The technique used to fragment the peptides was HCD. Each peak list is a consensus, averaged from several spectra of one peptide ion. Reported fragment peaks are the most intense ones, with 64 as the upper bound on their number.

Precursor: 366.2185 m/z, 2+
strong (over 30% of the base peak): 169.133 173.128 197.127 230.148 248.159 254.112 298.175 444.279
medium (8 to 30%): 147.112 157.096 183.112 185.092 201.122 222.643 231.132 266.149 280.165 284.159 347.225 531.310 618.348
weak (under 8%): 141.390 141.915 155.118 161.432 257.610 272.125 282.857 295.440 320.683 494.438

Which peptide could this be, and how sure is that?
LSSPVTK - 0.99

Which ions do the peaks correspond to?
147.112 is y1 +K, 248.159 is y2 +T, 347.225 is y3 +V, 444.279 is y4 +P, 222.643 is y4(2+), 531.310 is y5 +S, 618.348 is y6 +S, 201.122 is b2 +LS, 230.148 is y2-H2O, 231.132 is y2-NH3, 183.112 is b2-H2O, 173.128 is a2, 157.096 is SP-CO internal, 169.133 is PV-CO internal, 185.092 is SP internal, 197.127 is PV internal, 254.112 is SSP-H2O internal, 266.149 is SPV-H2O internal, 272.125 is SSP internal, 280.165 is PVT-H2O internal, 284.159 is SPV internal, 298.175 is PVT internal